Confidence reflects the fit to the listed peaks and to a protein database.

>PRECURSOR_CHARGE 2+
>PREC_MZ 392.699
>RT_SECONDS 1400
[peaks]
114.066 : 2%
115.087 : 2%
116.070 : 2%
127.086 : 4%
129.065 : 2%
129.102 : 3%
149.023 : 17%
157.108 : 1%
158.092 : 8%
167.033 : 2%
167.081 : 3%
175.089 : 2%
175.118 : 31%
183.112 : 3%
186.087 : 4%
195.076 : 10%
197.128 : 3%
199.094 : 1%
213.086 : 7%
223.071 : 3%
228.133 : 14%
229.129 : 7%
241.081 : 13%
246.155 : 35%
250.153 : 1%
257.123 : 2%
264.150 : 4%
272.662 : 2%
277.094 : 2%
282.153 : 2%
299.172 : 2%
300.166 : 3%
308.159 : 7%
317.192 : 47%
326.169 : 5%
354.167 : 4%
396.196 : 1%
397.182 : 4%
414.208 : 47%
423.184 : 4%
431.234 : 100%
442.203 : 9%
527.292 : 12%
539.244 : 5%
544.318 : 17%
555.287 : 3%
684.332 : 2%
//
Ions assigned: 175.12 [y1]; 246.16 [y2]; 317.19 [y3]; 431.23 [y4]; 544.32 [y5]; 272.66 [y5(2+)]; 241.08 [b2]; 354.17 [b3]; 539.24 [b5]; 157.11 [y1-H2O]; 158.09 [y1-NH3]; 229.13 [y2-NH3]; 300.17 [y3-NH3]; 414.21 [y4-NH3]; 527.29 [y5-NH3]; 264.15 [y5-NH3(2+)]; 223.07 [b2-H2O]; 213.09 [a2]; 326.17 [a3]; 186.09 [internal-NA]; 228.13 [internal-IN]; 257.12 [internal-NAA]; 299.17 [internal-INA]
Assignment: [-17.0265]-QEINAAR, 0.99
Share of listed intensity explained: 80% | Backbone bonds with an ion: 5 of 6

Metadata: Organism of origin: Homo sapiens. Digestion was done with trypsin. Precursor fragmentation: HCD.